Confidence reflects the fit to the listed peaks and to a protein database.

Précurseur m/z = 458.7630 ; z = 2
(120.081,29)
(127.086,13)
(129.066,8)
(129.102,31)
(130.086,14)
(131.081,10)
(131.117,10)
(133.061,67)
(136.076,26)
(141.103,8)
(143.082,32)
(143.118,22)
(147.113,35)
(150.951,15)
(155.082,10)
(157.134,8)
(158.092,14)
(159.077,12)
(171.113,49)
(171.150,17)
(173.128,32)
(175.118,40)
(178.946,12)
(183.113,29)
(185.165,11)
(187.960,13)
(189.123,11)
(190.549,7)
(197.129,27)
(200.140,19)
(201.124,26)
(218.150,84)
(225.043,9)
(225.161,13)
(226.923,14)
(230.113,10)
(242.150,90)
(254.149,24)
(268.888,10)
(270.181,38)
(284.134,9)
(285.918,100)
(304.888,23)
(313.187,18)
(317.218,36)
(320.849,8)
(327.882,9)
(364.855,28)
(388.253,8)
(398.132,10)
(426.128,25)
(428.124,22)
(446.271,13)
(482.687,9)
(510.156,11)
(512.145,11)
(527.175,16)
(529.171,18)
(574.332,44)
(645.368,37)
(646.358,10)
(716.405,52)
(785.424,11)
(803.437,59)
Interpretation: ISAAGAASLR (0.99)
Modified residues: none
Calculated mass: 915.5138 Da
Backbone bonds with an ion: 6 of 9
Peptide ends: one end was not made by the enzyme
Order not fixed by the main ion series: G5-A6, A7-L9
Ion assignments:
y9: 803.437
y8: 716.405
y6: 574.332
y1: 175.118
y7: 645.368
a2: 173.128
b2-H2O: 183.113
b2: 201.124
b3-H2O: 254.149
y1-NH3: 158.092
y4: 446.271
y9-H2O: 785.424
int. SAA: 230.113

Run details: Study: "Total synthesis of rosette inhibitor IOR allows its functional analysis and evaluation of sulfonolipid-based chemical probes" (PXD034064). Photoaffinity probe (7.5 µM) labelling with UV crosslinking, then click chemistry to biotin-TAMRA. Streptavidin enrichment with on-bead trypsin/Lys-C digestion, or in-gel digestion. Nano-LC on a 50 cm C18 column, DDA on Q Exactive Plus/HF. Protein digestion was performed with trypsin.